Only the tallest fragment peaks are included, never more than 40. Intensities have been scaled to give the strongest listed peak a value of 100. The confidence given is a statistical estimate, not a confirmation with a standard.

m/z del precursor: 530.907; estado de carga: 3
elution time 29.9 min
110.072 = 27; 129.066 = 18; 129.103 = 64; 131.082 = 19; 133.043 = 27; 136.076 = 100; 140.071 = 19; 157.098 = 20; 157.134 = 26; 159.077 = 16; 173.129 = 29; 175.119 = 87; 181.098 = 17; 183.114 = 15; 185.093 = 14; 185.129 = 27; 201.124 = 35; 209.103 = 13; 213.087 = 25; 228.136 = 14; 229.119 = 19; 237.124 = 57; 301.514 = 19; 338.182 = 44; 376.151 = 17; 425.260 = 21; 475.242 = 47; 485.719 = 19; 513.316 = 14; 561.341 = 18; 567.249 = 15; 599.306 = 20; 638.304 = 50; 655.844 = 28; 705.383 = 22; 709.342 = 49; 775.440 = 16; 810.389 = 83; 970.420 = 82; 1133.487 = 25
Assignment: AGVETYC[+57.0215]TAYHYR
Confidence in the match: 0.99
Elemental formula: C70H99N19O22S; Theoretical neutral mass: 1589.6933 Da; Intensity explained: 65%; Bonds covered: 10 of 12; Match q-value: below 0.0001; Residues the ladder does not order: A1-G2, E4-T5
Ions assigned: immonium H (110.07), b(2) (129.07), internal-GV-CO (129.10), immonium C(cam) (133.04), immonium Y (136.08), internal-GV (157.10), y(1) (175.12), internal-VE-CO (201.12), b(3) (228.14), internal-VE (229.12), y(2) (338.18), y(3) (475.24), y(7) 2+ (485.72), y(8) 2+ (567.25), y(4) (638.30), y(5) (709.34), y(6) (810.39), y(7) (970.42), y(8) (1133.49)

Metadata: Source organism: Streptomyces peucetius subsp. caesius. Proteolytic enzyme: trypsin. Peptides were fragmented with HCD and the spectra were recorded on Q Exactive HF.